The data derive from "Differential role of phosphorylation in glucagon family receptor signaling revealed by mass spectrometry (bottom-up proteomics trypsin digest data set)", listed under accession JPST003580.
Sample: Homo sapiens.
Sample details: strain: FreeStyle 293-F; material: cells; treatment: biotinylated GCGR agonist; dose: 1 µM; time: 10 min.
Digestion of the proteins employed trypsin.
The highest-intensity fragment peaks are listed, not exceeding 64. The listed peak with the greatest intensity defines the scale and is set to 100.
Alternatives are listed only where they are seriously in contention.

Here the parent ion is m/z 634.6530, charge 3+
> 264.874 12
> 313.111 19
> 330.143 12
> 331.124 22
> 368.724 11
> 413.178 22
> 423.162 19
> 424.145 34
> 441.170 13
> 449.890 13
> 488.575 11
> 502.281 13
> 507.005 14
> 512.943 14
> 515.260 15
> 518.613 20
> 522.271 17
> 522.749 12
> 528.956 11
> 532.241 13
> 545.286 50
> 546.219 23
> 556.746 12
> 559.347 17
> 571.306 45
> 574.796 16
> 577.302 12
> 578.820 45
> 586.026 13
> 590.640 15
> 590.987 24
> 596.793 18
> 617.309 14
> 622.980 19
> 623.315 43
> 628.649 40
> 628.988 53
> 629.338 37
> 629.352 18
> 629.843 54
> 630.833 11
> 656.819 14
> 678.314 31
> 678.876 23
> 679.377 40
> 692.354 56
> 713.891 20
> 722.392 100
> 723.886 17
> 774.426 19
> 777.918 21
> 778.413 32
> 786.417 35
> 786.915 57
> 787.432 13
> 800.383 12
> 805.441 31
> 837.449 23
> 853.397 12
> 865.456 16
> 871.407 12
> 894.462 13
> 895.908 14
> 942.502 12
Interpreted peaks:
b4-H2O: 313.111
b4: 331.124
b5-H2O: 441.170
y8++: 522.271
y4: 545.286
b6: 546.219
y15+++: 577.302
y9++: 578.820
b12-H2O++: 596.793
parent-H2O+++: 628.649
parent-NH3+++: 628.988
y10++: 629.338
y10++ 13C: 629.843
y11++: 678.876
y5: 692.354
y12-NH3++: 713.891
y12++: 722.392
y13-NH3++: 777.918
y13-NH3++ 13C: 778.413
y13++: 786.417
y13++ 13C: 786.915
y6: 805.441
y15++: 865.456
y7: 942.502
Assignment: N(deam)GGTQSVTLTHLFPLC(cam)R
How sure: highly likely, 95%
Alternative assignments: NGGTQ(deam)SVTLTHLFPLC(cam)R (less likely, 5%)
PTMs: deamidation on N1 and carbamidomethylation on C16 | Formula: C82H132N24O26S | Theoretical neutral mass: 1900.9465 Da | Precursor error: -4.9 ppm | Backbone bonds with an ion: 11 of 16 | Measured neutral mass: 1900.937 Da | Order not fixed by the main ion series: N1-G2, G3-T4, P14-R17